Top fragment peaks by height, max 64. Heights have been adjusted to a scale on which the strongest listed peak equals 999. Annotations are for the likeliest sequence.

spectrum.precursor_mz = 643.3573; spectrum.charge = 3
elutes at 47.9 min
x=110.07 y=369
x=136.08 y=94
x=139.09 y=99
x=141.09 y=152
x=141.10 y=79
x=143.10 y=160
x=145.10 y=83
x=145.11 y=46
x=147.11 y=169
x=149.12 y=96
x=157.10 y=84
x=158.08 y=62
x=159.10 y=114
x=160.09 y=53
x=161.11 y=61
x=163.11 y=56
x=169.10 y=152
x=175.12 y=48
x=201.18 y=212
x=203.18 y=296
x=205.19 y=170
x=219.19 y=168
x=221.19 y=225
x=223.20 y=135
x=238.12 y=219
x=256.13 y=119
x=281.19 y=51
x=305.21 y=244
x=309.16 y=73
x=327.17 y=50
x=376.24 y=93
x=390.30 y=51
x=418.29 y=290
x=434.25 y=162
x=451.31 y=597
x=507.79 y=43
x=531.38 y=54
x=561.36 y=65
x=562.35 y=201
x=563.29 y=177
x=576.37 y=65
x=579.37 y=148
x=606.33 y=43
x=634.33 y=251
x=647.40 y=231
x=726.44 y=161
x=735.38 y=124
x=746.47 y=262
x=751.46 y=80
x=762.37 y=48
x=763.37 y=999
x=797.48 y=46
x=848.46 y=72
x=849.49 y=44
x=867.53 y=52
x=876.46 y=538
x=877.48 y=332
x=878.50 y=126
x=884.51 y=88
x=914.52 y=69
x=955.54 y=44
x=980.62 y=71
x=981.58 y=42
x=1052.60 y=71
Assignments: 451.31 is y1 +K[+304.2054]; 579.37 is y2 +Q; 726.44 is y3 +F; 797.48 is y4 +A; 884.51 is y5 +S; 955.54 is y6 +A; 1052.60 is y7 +P; 434.25 is b1 +[+304.2054]-E; 563.29 is b2 +E; 634.33 is b3 +A; 763.37 is b4 +E; 876.46 is b5 +I; 561.36 is y2-H2O; 562.35 is y2-NH3; 606.33 is a3; 735.38 is a4; 848.46 is a5; 238.12 is int PAS-H2O; 256.13 is int PAS; 327.17 is int PASA
What it could be:
1) [+304.2054]-EEAEIPASAFQK[+304.2054] (confidence 99%)
Chemical formula: C72[13C]14H138N20[15N]2O27 | Theoretical neutral mass: 1927.0512 Da | Precursor mass error: -0.6 ppm | Explained intensity: 43% | Bonds covered: 11 of 11

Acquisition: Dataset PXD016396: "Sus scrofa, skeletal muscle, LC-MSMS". Sample origin: Sus scrofa domesticus. Conditions of this sample: run type: fraction series; strain: Duroc x Landrace x Large White crossbred; material: longissimus dorsi skeletal muscle; multiplexed diets: control (1.31% lysine), lysine deficiency (0.83% lysine), lysine rescue, pooled reference; fraction: 8. The digest was prepared with trypsin. Acquisition details: instrument Orbitrap Fusion, fragmentation HCD.